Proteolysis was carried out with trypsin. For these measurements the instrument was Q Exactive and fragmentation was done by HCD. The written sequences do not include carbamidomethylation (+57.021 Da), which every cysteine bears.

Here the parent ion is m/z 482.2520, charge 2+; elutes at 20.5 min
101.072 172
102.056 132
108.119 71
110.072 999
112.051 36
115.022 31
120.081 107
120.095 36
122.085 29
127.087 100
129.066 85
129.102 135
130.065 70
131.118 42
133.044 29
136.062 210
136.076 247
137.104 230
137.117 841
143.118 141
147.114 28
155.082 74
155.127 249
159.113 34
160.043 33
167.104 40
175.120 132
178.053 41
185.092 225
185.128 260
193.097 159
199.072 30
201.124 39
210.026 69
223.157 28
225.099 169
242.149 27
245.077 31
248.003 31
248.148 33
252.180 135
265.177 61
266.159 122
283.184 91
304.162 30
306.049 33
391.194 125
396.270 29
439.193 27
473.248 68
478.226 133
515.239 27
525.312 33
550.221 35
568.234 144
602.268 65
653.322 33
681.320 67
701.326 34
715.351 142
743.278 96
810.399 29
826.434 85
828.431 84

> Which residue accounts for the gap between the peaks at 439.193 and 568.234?
The spacing comes out at 129.041. That corresponds to glutamate (E), residue mass 129.043.

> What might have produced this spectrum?
HSVDELQK[+8.0142] - 0.99

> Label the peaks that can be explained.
{"y1": 155.13, "y2": 283.18, "y3": 396.27, "y4": 525.31, "y7": 826.43, "b2": 225.10, "b4": 439.19, "b5": 568.23, "b6": 681.32, "y1-18": 137.12, "y2-18": 265.18, "y2-17": 266.16, "b5-18": 550.22, "a6": 653.32, "precursor-18^2": 473.25, "immonium Q": 101.07, "immonium E": 102.06, "immonium H": 110.07}